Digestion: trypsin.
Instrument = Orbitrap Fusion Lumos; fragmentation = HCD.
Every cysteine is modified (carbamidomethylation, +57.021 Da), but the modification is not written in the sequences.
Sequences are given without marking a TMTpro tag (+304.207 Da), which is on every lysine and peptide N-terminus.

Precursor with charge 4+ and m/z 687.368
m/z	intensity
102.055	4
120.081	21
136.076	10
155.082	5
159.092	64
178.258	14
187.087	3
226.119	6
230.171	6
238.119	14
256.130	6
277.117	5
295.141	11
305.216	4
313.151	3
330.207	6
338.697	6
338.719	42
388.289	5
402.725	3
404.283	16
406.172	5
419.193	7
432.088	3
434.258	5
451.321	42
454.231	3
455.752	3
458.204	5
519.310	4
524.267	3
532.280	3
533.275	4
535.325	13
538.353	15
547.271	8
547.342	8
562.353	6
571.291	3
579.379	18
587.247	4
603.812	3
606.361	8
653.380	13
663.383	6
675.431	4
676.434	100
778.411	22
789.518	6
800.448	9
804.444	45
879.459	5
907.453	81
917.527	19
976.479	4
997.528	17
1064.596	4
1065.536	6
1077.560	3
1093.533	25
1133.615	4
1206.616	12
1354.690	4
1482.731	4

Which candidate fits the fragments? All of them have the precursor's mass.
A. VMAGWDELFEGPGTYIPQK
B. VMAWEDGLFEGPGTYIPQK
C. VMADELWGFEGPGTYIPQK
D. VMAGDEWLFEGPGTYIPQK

Answer: D
The b and y ion matches total 12 for A, 11 for B, 10 for C and 14 for D.

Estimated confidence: confident, 99%
Assigned peaks: E immonium (102.055); F immonium (120.081); Y immonium (136.076); int GP (155.082); W immonium (159.092); int PQ (226.119); int PGT-18 (238.119); int PGT (256.130); int FE (277.117); whole tag (305.216); int GPGT (313.151); y3-17^2+ (330.207); y3^2+ (338.719); b1 (404.283); int PGTY (419.193); y1 (451.321); int PGTYI (532.280); b2 (535.325); y2-17 (562.353); y2 (579.379); b3 (606.361); b4 (663.383); y3 (676.434); b5 (778.411); y4 (789.518); a6 (879.459); b6 (907.453); a7 (1065.536); b7 (1093.533); b8 (1206.616); b10 (1482.731)